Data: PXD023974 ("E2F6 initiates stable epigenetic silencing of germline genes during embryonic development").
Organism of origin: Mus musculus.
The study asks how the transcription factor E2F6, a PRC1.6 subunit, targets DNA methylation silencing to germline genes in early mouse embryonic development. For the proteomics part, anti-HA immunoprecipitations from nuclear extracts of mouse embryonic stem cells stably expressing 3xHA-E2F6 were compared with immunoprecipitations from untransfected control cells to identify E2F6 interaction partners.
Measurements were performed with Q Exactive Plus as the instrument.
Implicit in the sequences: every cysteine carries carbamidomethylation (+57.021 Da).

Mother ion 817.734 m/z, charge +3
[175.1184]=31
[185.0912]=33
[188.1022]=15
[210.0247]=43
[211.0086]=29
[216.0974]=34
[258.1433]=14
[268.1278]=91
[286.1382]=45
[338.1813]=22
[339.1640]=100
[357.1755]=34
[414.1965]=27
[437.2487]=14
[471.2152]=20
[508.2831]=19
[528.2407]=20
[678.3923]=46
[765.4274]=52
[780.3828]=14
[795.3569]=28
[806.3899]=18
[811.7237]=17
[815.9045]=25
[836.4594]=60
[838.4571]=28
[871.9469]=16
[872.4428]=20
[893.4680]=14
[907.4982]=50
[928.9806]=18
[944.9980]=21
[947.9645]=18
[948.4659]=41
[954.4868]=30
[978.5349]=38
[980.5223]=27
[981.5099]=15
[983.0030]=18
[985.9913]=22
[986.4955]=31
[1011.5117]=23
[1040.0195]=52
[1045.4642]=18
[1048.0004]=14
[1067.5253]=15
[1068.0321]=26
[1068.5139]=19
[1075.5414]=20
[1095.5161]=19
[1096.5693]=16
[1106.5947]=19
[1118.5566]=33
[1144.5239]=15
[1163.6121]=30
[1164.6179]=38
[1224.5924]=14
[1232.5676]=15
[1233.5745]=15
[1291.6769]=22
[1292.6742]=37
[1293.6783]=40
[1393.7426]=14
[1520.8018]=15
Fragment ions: no assignments
Putative IDs: none found